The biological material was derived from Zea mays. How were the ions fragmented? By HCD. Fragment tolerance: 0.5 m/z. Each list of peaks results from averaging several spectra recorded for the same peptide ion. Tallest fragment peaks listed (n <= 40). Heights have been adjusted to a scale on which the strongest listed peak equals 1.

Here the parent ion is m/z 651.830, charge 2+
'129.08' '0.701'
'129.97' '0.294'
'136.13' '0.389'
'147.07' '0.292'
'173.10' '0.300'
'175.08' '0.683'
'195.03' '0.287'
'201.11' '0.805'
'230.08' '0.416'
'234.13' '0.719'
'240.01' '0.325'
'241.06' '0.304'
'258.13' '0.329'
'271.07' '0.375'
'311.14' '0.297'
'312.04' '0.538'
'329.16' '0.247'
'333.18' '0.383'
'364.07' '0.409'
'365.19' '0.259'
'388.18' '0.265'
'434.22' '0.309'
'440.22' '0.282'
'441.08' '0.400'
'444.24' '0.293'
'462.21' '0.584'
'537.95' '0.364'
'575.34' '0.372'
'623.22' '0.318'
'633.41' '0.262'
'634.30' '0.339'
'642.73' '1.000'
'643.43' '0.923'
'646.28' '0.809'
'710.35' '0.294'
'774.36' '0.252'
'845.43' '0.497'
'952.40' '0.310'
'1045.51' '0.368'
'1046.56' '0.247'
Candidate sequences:
- QEAEAQAIEVSK: 0.99
Formula: C54H91N15O22
Calculated mass: 1301.6463 Da
Bond coverage: 10 of 11
Residues the ladder does not order: Q1-E2
Ion assignments: 129.08 -> y1-H2O, 147.07 -> y1, 230.08 -> a2, 234.13 -> y2, 240.01 -> b2-H2O, 258.13 -> b2, 311.14 -> b3-H2O, 312.04 -> b3-NH3, 329.16 -> b3, 333.18 -> y3, 388.18 -> y7^2+, 440.22 -> b4-H2O, 441.08 -> b4-NH3, 444.24 -> y4-H2O, 462.21 -> y4, 575.34 -> y5, 642.73 -> parent-H2O^2+, 646.28 -> y6, 710.35 -> b7-H2O, 774.36 -> y7, 845.43 -> y8, 952.40 -> b9-H2O, 1045.51 -> y10, 1046.56 -> y10 isotope